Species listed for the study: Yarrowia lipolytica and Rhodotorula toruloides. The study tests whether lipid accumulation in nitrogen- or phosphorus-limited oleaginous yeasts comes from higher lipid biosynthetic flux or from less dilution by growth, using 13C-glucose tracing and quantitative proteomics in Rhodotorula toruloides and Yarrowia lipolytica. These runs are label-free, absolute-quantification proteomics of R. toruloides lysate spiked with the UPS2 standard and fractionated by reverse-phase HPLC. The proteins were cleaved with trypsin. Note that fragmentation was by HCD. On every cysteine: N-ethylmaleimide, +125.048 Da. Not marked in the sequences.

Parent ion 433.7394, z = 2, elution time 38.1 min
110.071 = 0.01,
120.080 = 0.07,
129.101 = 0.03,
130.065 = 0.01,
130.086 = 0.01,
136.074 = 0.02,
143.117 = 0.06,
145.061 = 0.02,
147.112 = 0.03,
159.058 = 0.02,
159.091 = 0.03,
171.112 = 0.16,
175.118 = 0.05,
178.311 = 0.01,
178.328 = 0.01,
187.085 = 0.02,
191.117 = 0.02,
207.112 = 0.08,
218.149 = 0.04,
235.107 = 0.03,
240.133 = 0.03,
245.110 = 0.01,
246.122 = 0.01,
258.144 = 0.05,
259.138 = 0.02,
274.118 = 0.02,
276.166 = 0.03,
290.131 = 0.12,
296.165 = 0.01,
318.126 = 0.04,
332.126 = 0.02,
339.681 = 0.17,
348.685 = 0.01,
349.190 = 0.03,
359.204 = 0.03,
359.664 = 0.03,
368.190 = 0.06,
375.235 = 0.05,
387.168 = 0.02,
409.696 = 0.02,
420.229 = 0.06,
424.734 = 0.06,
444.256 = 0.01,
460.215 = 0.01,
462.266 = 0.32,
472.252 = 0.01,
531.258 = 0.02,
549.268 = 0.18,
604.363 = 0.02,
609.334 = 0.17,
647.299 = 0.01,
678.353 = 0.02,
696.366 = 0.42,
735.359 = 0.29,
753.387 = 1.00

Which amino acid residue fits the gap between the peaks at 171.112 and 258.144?
It works out to 87.032, which fits serine (S) (residue mass 87.032).

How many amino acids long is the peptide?
Residues: 8.

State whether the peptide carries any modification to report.
No modifications to list.

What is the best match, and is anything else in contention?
{"IGSFSVTR": 0.99}

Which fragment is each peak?
175.12	y1
276.17	y2
375.24	y3
462.27	y4
609.33	y5
696.37	y6
348.69	y6++
753.39	y7
171.11	b2
258.14	b3
259.14	y2-NH3
444.26	y4-H2O
296.17	y5-H2O++
678.35	y6-H2O
339.68	y6-H2O++
368.19	y7-H2O++
240.13	b3-H2O
143.12	a2
424.73	prec-H2O++
145.06	int GS
207.11	int SF-CO
235.11	int SF
120.08	imm(F)

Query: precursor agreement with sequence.
Against the calculated m/z of 433.7402, the error is -1.8 ppm.